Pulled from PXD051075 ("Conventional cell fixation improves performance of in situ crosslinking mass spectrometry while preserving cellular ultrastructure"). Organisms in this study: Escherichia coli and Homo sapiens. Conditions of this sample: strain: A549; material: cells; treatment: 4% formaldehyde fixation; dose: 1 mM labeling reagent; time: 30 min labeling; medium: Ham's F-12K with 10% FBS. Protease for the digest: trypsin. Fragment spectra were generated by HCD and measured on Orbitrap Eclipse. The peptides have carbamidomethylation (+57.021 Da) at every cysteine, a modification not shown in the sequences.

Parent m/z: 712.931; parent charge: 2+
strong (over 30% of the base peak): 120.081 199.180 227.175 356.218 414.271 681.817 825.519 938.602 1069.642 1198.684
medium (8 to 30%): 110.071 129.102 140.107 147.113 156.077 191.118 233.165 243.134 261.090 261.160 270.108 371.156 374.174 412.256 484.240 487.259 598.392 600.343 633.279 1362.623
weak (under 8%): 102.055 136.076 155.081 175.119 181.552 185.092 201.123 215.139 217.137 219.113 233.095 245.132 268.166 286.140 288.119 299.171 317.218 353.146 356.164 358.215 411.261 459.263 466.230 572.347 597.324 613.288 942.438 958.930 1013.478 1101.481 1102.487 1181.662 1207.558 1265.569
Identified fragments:
Imm-E	102.055
y(1)-H2O	129.102
y(1)	147.113
internal PG	155.081
a(2)	199.180
internal LE-CO	215.139
internal MI-CO	217.137
b(2)	227.175
internal EM-CO	233.095
internal LE	243.134
internal MI	245.132
internal EM	261.090
internal PGL	268.166
internal NK(prop)	299.171
y(3)	317.218
internal LEM-H2O	356.164
b(3)	356.218
internal MIL	358.215
internal LEM	374.174
internal LNK(prop)	412.256
y(4)	414.271
a(4)	459.263
b(4)	487.259
a(5)	572.347
y(5)	598.392
b(5)	600.343
y(7)	825.519
y(8)	938.602
y(9)	1069.642
y(10)-NH3	1181.662
y(10)	1198.684
Plausible peptides: {"LLEMILNK(prop)PGLK": 0.90}
Molecular formula: C66H117N15O17S
Theoretical neutral mass: 1423.8473 Da
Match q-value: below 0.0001
Order not shown by the fragments: L6-N7, G10-L11